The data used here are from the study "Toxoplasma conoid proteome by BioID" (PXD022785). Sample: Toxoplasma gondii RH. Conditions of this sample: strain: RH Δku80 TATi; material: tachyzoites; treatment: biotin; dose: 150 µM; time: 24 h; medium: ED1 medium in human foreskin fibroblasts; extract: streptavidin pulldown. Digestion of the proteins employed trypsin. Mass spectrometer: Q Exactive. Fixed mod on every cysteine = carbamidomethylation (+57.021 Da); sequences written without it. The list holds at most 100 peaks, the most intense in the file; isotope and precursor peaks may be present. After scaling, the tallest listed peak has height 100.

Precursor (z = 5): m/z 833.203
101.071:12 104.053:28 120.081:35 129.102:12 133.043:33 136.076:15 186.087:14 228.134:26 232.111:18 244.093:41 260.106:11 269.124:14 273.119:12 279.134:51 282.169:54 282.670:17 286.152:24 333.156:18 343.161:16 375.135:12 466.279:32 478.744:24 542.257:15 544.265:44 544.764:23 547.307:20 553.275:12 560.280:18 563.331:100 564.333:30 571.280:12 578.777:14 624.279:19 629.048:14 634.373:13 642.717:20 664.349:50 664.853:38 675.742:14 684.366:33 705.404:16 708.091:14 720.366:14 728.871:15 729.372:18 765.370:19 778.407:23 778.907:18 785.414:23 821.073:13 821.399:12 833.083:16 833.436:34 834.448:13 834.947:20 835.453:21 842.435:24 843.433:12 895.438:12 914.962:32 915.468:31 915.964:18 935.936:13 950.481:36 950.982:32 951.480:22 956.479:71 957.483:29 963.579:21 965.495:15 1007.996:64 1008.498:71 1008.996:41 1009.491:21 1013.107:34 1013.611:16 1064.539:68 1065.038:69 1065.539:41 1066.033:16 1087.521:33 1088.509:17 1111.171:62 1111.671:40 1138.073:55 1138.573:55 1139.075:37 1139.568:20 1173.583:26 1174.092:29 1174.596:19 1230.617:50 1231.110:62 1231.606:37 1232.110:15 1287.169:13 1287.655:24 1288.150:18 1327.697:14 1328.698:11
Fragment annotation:
- 466.279: y4
- 563.331: y5 +P
- 282.169: y5^2
- 634.373: y6 +A
- 705.404: y7 +A
- 965.495: y9 +ME
- 1327.697: y12 +PHK
- 664.349: y12^2
- 728.871: y13^2 +E
- 778.407: y14^2 +V
- 834.947: y15^2 +L
- 914.962: y16^2 +C
- 950.481: y17^2 +A
- 1007.996: y18^2 +D
- 1064.539: y19^2 +L
- 1138.073: y20^2 +F
- 1173.583: y21^2 +A
- 286.152: b2 +ER
- 571.280: b5 +PTS
- 684.366: b6 +L
- 785.414: b7 +T
- 842.435: b8 +G
- 956.479: b9 +N
- 478.744: b9^2
- 1087.521: b10 +M
- 544.265: b10^2
- 624.279: b11^2 +C
- 720.366: y13-17^2
- 269.124: b2-17
- 553.275: b5-18
- 186.087: int(NA)
- 228.134: int(LN)
- 232.111: int(CV-28)
- 244.093: int(DQ)
- 260.106: int(CV)
- 273.119: int(TGN)
- 333.156: int(NAF)
- 343.161: int(VDQ)
- 375.135: int(CVD)
- 101.071: imm Q
- 104.053: imm M
- 120.081: imm F
- 133.043: imm C(cam)
- 282.670: y5^2 13C
- 544.764: b10^2 13C
- 564.333: y5 13C
- 664.853: y12^2 13C
- 729.372: y13^2 13C
- 778.907: y14^2 13C
- 835.453: y15^2 13C
- 843.433: b8 13C
- 915.468: y16^2 13C
- 915.964: y16^2 13C2
- 950.982: y17^2 13C
- 951.480: y17^2 13C2
- 957.483: b9 13C
- 1008.498: y18^2 13C
- 1008.996: y18^2 13C2
- 1009.491: y18^2 13C3
- 1065.038: y19^2 13C
- 1065.539: y19^2 13C2
- 1066.033: y19^2 13C3
- 1138.573: y20^2 13C
- 1139.075: y20^2 13C2
- 1139.568: y20^2 13C3
- 1174.092: y21^2 13C
- 1174.596: y21^2 13C2
- 1328.698: y12 13C
Candidates, best first:
- ERPTSLTGNMCVDQLNAFLDACLVEPHKMEAAPPPPR, 99%
Modifications: only the fixed ones; Theoretical neutral mass: 4160.9904 Da; Intensity explained: 73%; Bond coverage: 23 of 36; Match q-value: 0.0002; Source protein: Uncharacterized protein (BN1205_062040, V4YRN2); Location: 488-524; Observed mass: 4160.979 Da